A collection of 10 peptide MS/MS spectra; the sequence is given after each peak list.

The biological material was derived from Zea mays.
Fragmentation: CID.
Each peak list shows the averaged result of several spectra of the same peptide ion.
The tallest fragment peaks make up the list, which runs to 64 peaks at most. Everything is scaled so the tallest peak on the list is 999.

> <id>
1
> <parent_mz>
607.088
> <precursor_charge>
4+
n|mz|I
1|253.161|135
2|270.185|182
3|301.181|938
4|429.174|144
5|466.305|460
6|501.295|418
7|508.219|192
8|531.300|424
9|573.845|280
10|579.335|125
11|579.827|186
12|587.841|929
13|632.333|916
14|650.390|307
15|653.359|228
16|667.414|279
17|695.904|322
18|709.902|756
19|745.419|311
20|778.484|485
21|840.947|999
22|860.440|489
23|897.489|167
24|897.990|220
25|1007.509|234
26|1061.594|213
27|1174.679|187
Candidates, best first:
1) LRPVPSKPADLPFFDLMSIPGK, probability 99%
Modifications: none
Calculated mass: 2424.3239 Da
Fragment matches: 301.181 (y3 +PGK), 501.295 (y5 +SI), 632.333 (y6 +M), 745.419 (y7 +L), 860.440 (y8 +D), 1007.509 (y9 +F), 270.185 (b2 +LR), 466.305 (b4 +PV), 650.390 (b6 +PS), 778.484 (b7 +K), 1061.594 (b10 +PAD), 531.300 (b10++), 1174.679 (b11 +L), 587.841 (b11++), 709.902 (b13++ +PF), 840.947 (b15++ +FD), 897.489 (b16++ +L), 253.161 (b2-NH3), 579.335 (b11-NH3++), 897.990 (b16++ isotope)

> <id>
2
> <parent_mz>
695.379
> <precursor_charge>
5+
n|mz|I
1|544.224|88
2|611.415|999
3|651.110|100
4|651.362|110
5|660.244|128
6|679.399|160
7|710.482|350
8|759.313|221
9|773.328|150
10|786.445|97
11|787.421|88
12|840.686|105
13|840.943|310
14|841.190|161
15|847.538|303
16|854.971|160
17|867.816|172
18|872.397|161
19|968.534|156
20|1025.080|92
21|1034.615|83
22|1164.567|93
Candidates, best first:
1) LSQFC[Carbamidomethyl]HVPVENILNIHDVPNLWHVPLILR, probability 90%
Modifications: carbamidomethylation on C5
Calculated mass: 3471.8602 Da
Fragment matches: 611.415 (y5), 710.482 (y6 +V), 847.538 (y7 +H), 679.399 (y11++), 786.445 (y13++ +DV), 854.971 (y14++ +H), 968.534 (y16++ +NI), 1025.080 (y17++ +L), 867.816 (y22+++), 773.328 (b6), 872.397 (b7 +V), 544.224 (internal FC[Carbamidomethyl]HV)

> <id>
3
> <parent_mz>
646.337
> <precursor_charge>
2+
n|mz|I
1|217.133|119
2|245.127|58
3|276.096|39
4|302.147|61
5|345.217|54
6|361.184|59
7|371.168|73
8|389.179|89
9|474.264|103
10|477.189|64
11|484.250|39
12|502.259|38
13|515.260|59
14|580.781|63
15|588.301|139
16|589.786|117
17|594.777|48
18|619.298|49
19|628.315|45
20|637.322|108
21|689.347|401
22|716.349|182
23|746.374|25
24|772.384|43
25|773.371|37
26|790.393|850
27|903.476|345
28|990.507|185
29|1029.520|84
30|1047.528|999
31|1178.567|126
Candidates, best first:
1) LMGSLTTNEGLR, probability 99%
Modifications: none
Calculated mass: 1290.6602 Da
Fragment matches: 345.217 (y3 +GLR), 474.264 (y4 +E), 588.301 (y5 +N), 689.347 (y6 +T), 790.393 (y7 +T), 903.476 (y8 +L), 990.507 (y9 +S), 1047.528 (y10 +G), 1178.567 (y11 +M), 589.786 (y11++), 245.127 (b2 +LM), 302.147 (b3 +G), 389.179 (b4 +S), 502.259 (b5 +L), 772.384 (y7-H2O), 773.371 (y7-NH3), 1029.520 (y10-H2O), 515.260 (y10-H2O++), 580.781 (y11-H2O++), 371.168 (b4-H2O), 484.250 (b5-H2O), 217.133 (a2), 361.184 (a4), 637.322 (precursor-H2O++), 276.096 (internal MGS)

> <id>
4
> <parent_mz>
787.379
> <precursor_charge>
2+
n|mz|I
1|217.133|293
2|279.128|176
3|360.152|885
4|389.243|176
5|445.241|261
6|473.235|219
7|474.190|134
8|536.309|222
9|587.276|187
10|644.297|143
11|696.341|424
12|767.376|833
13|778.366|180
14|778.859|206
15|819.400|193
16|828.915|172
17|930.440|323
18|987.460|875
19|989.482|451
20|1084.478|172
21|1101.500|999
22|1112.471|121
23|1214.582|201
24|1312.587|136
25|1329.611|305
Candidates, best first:
1) MIDINGYAC[Carbamidomethyl]FLTR, probability 99%
Modifications: carbamidomethylation on C9
Calculated mass: 1572.7429 Da
Fragment matches: 389.243 (y3 +LTR), 536.309 (y4 +F), 696.341 (y5 +C[Carbamidomethyl]), 767.376 (y6 +A), 930.440 (y7 +Y), 987.460 (y8 +G), 1101.500 (y9 +N), 1214.582 (y10 +I), 1329.611 (y11 +D), 360.152 (b3 +MID), 473.235 (b4 +I), 587.276 (b5 +N), 644.297 (b6 +G), 1084.478 (y9-NH3), 1312.587 (y11-NH3), 217.133 (a2), 445.241 (a4), 778.366 (precursor-H2O++), 778.859 (precursor-NH3++)

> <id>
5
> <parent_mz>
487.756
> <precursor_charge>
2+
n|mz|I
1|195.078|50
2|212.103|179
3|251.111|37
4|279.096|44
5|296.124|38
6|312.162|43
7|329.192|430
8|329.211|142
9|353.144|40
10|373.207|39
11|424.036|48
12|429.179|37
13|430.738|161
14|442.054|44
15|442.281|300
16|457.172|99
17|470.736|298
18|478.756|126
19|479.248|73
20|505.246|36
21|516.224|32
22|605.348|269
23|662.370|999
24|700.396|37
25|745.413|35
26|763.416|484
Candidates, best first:
1) NPTGYLPGR, probability 99%
Modifications: none
Calculated mass: 973.4981 Da
Fragment matches: 329.192 (y3 +PGR), 442.281 (y4 +L), 605.348 (y5 +Y), 662.370 (y6 +G), 763.416 (y7 +T), 430.738 (y8++ +P), 212.103 (b2 +NP), 312.162 (y3-NH3), 745.413 (y7-H2O), 373.207 (y7-H2O++), 195.078 (b2-NH3), 296.124 (b3-NH3), 353.144 (b4-NH3), 516.224 (b5-NH3), 478.756 (precursor-H2O++), 479.248 (precursor-NH3++)

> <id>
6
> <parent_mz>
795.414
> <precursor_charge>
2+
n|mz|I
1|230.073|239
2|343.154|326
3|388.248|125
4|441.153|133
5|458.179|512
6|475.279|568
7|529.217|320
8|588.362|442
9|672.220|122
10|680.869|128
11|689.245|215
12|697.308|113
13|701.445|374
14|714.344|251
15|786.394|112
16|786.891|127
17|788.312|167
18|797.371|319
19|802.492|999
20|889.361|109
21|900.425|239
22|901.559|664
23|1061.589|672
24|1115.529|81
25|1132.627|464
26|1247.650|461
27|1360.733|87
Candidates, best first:
1) NDLDAC[Carbamidomethyl]VTLLSQLK, probability 99%
Modifications: carbamidomethylation on C6
Calculated mass: 1588.8131 Da
Fragment matches: 388.248 (y3 +QLK), 475.279 (y4 +S), 588.362 (y5 +L), 701.445 (y6 +L), 802.492 (y7 +T), 901.559 (y8 +V), 1061.589 (y9 +C[Carbamidomethyl]), 1132.627 (y10 +A), 1247.650 (y11 +D), 1360.733 (y12 +L), 680.869 (y12++), 230.073 (b2 +ND), 343.154 (b3 +L), 458.179 (b4 +D), 529.217 (b5 +A), 689.245 (b6 +C[Carbamidomethyl]), 788.312 (b7 +V), 889.361 (b8 +T), 1115.529 (b10 +LL), 441.153 (b4-NH3), 672.220 (b6-NH3), 786.394 (precursor-H2O++), 786.891 (precursor-NH3++)

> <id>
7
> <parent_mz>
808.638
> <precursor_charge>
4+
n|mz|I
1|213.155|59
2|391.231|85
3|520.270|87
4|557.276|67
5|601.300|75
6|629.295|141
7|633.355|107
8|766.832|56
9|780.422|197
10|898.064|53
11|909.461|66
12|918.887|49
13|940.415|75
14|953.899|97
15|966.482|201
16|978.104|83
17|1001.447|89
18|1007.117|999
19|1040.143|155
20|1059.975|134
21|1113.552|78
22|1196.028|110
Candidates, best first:
1) LVSLQYHPESSPGPHDSDTAFGEFIELMK, probability 90%
Modifications: none
Calculated mass: 3230.5230 Da
Fragment matches: 391.231 (y3 +LMK), 520.270 (y4 +E), 633.355 (y5 +I), 780.422 (y6 +F), 909.461 (y7 +E), 966.482 (y8 +G), 1113.552 (y9 +F), 557.276 (y9++), 1196.028 (y22++), 940.415 (y25+++ +QYH), 978.104 (y26+++ +L), 1007.117 (y27+++ +S), 1040.143 (y28+++ +V), 213.155 (b2 +LV), 1059.975 (b20++)

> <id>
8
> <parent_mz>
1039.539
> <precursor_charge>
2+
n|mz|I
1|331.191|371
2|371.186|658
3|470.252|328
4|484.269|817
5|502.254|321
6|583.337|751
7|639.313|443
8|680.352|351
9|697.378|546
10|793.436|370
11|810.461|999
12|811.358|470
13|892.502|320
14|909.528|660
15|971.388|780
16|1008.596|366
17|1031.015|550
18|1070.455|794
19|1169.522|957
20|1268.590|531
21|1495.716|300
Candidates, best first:
1) LQELVNLVVVC[Carbamidomethyl]GDHGNPSK, probability 99%
Modifications: carbamidomethylation on C11
Calculated mass: 2077.0626 Da
Species: Zea mays
Fragment matches: 331.191 (y3 +PSK), 502.254 (y5 +GN), 639.313 (y6 +H), 811.358 (y8 +GD), 971.388 (y9 +C[Carbamidomethyl]), 1070.455 (y10 +V), 1169.522 (y11 +V), 1268.590 (y12 +V), 1495.716 (y14 +NL), 371.186 (b3 +LQE), 484.269 (b4 +L), 583.337 (b5 +V), 697.378 (b6 +N), 810.461 (b7 +L), 909.528 (b8 +V), 1008.596 (b9 +V), 680.352 (b6-NH3), 793.436 (b7-NH3), 892.502 (b8-NH3), 1031.015 (precursor-NH3++), 470.252 (internal QELV)

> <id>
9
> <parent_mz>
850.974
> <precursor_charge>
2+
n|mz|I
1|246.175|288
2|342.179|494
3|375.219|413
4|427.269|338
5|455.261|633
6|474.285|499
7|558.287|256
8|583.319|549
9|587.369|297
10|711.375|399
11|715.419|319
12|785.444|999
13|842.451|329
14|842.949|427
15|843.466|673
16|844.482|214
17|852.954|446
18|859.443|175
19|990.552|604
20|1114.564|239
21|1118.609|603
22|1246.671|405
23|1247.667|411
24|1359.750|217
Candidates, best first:
1) MPLLQQFQQLVEVK, probability 99%
Modifications: none
Calculated mass: 1699.9331 Da
Fragment matches: 246.175 (y2 +VK), 375.219 (y3 +E), 474.285 (y4 +V), 587.369 (y5 +L), 715.419 (y6 +Q), 843.466 (y7 +Q), 990.552 (y8 +F), 1118.609 (y9 +Q), 1246.671 (y10 +Q), 1359.750 (y11 +L), 785.444 (y13++ +PL), 342.179 (b3 +MPL), 455.261 (b4 +L), 583.319 (b5 +Q), 711.375 (b6 +Q), 1114.564 (b9 +FQQ), 427.269 (a4), 842.451 (precursor-NH3++), 842.949 (precursor-NH3++ isotope), 844.482 (y7 isotope), 1247.667 (y10 isotope)

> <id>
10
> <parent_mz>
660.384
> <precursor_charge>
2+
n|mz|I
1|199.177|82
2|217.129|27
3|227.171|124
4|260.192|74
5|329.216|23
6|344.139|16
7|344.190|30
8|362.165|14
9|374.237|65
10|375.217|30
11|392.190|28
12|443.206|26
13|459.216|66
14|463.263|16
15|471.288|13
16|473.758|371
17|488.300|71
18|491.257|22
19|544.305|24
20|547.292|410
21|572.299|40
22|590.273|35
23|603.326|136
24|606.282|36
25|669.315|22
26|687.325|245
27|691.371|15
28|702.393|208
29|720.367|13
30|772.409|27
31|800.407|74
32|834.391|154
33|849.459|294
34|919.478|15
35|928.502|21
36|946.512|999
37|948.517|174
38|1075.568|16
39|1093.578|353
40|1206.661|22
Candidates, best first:
1) LIFPFVDLDIK, probability 99%
Modifications: none
Calculated mass: 1318.7537 Da
Fragment matches: 260.192 (y2 +IK), 375.217 (y3 +D), 488.300 (y4 +L), 603.326 (y5 +D), 702.393 (y6 +V), 849.459 (y7 +F), 946.512 (y8 +P), 473.758 (y8++), 1093.578 (y9 +F), 547.292 (y9++), 1206.661 (y10 +I), 227.171 (b2 +LI), 374.237 (b3 +F), 471.288 (b4 +P), 928.502 (y8-H2O), 1075.568 (y9-H2O), 199.177 (a2), 344.139 (internal DLD), 344.190 (internal PFV), 362.165 (internal FVD), 392.190 (internal FPF), 443.206 (internal VDLD), 459.216 (internal PFVD), 491.257 (internal FPFV), 572.299 (internal PFVDL), 687.325 (internal PFVDLD)